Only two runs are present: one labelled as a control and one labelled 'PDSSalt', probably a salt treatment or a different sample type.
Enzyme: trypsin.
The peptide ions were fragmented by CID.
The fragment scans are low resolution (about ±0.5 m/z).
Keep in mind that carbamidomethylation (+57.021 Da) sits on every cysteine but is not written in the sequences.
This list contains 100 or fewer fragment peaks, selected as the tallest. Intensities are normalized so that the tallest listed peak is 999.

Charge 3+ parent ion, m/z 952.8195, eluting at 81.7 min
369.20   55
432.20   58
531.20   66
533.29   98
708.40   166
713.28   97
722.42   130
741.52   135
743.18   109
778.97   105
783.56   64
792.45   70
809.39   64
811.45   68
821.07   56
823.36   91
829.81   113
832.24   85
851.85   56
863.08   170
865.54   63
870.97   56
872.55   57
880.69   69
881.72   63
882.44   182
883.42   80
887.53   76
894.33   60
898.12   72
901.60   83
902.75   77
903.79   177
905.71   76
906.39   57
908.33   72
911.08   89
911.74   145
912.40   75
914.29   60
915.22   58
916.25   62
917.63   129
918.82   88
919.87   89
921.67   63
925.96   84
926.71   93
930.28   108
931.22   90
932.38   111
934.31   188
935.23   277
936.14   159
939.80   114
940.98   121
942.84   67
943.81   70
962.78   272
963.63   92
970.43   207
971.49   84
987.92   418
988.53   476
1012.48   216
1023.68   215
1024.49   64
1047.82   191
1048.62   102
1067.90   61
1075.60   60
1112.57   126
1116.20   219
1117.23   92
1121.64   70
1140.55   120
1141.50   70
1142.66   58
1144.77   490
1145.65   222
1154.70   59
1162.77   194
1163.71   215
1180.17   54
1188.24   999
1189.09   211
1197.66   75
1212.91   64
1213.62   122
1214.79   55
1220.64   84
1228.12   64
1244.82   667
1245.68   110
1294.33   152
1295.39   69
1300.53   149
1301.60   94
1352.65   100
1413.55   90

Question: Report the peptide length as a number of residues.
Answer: The peptide is 27 residues long.

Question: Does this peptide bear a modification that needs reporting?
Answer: No.

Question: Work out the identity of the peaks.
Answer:
- 369.20: b4
- 432.20: y3
- 708.40: y5
- 722.42: b16^2
- 778.97: b17^2
- 811.45: b9
- 823.36: y6
- 865.54: b10-17
- 882.44: b10 or y14^2
- 887.53: b19^2
- 911.08: y15^2
- 939.80: y16^2
- 970.43: y7
- 971.49: y7 13C
- 987.92: y17^2
- 1023.68: y18^2
- 1116.20: y20^2
- 1140.55: y9
- 1141.50: y9 13C
- 1144.77: y21^2
- 1188.24: y22^2
- 1213.62: b24^2 or b14-17
- 1244.82: y23^2
- 1294.33: y24^2
- 1300.53: y10
- 1301.60: y10 13C
- 1413.55: y11

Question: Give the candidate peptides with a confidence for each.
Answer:
#1 IGVVLSGGQAPGGHNVICGIFDYLQER, firm, 99%

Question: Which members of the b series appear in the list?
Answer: b4, b9, b16, b17 and b19.

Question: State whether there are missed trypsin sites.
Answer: No missed sites.

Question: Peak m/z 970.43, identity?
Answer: The peak at m/z 970.43 is the ion y7, which here means the last 7 residues (FDYLQER), charge 1+.

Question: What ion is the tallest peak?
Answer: m/z 1188.24, ion y22^2, the last 22 residues (SGGQAPGGHNVICGIFDYLQER), charge 2+.